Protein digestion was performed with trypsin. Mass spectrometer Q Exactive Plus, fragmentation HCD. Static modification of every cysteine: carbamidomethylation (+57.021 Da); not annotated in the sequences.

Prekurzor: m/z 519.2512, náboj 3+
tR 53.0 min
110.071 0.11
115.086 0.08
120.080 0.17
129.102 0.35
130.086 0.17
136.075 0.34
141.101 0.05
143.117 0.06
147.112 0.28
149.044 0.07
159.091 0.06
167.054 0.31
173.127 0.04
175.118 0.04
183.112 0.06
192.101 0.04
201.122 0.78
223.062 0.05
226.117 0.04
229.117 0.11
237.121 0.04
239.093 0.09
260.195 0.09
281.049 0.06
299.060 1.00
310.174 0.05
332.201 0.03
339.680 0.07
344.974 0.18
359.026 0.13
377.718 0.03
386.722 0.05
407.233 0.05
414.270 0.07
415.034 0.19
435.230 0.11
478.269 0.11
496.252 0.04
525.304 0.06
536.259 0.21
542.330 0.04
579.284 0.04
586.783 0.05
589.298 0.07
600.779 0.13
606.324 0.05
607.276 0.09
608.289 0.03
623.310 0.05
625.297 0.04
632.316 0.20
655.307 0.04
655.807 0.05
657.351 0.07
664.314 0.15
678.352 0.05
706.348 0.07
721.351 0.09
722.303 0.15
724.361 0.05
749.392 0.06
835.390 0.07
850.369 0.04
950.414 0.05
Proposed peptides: {"DLARSYEN[Deamidated]QAM[Oxidation]LK": "99%"}
Calculated monoisotopic mass: 1554.7348 Da
Precursor mass error: -1.9 ppm
Share of listed intensity explained: 44%
Annotated peaks: 147.112 = y1 | 260.195 = y2 | 407.233 = y3 | 478.269 = y4 | 606.324 = y5 | 721.351 = y6 | 664.314 = y11^2+ | 229.117 = b2 | 706.348 = b6 | 835.390 = b7 | 950.414 = b8 | 129.102 = y1-H2O | 130.086 = y1-NH3 | 414.270 = y4-CH4SO | 542.330 = y5-CH4SO | 589.298 = y5-NH3 | 657.351 = y6-CH4SO | 632.316 = y11-CH4SO^2+ | 655.307 = y11-H2O^2+ | 655.807 = y11-NH3^2+ | 201.122 = a2 | 678.352 = a6 | 136.075 = Y immonium